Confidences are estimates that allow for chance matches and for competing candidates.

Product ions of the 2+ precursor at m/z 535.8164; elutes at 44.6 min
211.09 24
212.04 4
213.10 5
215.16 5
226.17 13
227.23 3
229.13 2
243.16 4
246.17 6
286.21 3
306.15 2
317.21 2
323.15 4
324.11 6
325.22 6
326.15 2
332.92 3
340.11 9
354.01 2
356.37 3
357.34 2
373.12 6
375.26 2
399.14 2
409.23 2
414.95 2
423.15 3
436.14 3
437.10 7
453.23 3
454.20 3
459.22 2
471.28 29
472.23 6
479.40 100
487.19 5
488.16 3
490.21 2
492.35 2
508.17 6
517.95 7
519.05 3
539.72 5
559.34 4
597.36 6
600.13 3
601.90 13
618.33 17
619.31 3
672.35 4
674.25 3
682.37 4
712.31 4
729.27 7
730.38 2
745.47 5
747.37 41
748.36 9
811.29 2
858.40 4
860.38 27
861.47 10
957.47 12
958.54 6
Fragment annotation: y8^2 at 479.40, y6 at 747.37, y4 at 471.28, y7 at 860.38, b2 at 211.09, y5 at 618.33, y8 at 957.47, y7+i at 861.47, y6+i at 748.36, y6-18 at 729.27, b3 at 324.11, y8+i at 958.54, y4+i at 472.23, y2 at 246.17, b4 at 453.23, y5+i at 619.31, b3-18 at 306.15, y2-17 at 229.13
Interpretation: IPIEFPQVK (0.99)
PTMs: none | Precursor error: +1.0 ppm | Matched intensity: 62% | Bond coverage: 6 of 8 | Protein's organism: Bacillus subtilis | Measured neutral mass: 1069.618 Da | Order not shown by the fragments: P6-Q7, V8-K9

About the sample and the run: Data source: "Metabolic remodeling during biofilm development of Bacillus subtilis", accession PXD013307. Taxonomy: Bacillus subtilis subsp. subtilis NCIB 3610 = ATCC 6051 = DSM 10. The sample: strain: NCIB 3610; material: pellicle biofilm cells; time: 32 h. Peptides were generated by digestion with trypsin. MS2 fragmentation method: HCD. Fragments were measured at unit resolution, so match them within 0.5 m/z.